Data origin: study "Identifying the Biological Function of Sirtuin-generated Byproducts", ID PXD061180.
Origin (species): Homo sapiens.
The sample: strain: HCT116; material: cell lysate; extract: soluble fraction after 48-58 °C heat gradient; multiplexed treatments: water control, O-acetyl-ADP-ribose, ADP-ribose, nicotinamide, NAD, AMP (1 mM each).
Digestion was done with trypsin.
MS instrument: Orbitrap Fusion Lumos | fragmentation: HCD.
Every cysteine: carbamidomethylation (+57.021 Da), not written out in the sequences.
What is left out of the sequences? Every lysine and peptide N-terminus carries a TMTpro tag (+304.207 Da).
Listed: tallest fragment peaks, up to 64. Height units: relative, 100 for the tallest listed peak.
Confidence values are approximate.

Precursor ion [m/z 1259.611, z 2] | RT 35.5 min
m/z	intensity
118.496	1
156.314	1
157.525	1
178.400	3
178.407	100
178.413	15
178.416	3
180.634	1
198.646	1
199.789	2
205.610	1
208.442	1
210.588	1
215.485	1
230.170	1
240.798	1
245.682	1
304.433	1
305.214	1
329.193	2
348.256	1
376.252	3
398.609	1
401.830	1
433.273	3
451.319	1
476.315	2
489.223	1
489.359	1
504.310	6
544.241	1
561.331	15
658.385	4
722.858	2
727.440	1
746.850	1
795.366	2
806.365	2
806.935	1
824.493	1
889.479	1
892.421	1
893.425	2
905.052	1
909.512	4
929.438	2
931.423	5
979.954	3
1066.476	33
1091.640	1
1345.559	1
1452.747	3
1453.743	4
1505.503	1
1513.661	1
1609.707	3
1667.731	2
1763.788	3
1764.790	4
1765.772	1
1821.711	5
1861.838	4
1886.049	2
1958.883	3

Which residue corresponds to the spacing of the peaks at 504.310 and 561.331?
Gap 57.021: glycine (G), residue mass 57.021.

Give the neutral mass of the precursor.
First m/z − 1.00728, then × 2: 2517.207 Da.

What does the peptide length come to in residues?
22 residues.

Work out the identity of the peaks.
{"329.193": "y3", "489.223": "y4", "806.365": "y7", "1066.476": "y9", "1609.707": "y14", "1763.788": "y16", "376.252": "b1", "433.273": "b2", "504.310": "b3", "561.331": "b4", "658.385": "b5", "909.512": "b8", "1452.747": "b13", "348.256": "a1", "476.315": "a3", "544.241": "internal PPAYD", "305.214": "cleaved tag", "1453.743": "b13 isotope", "1764.790": "y16 isotope"}

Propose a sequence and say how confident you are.
AGAGPPPGPPAYDPYGPYCPGR
Probability: 0.99

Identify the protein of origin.
Proline-rich protein 12 (PRR12, Q9ULL5), residues 976 to 997.

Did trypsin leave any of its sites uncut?
None.

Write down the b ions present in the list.
b1, b2, b3, b4, b5, b8 and b13.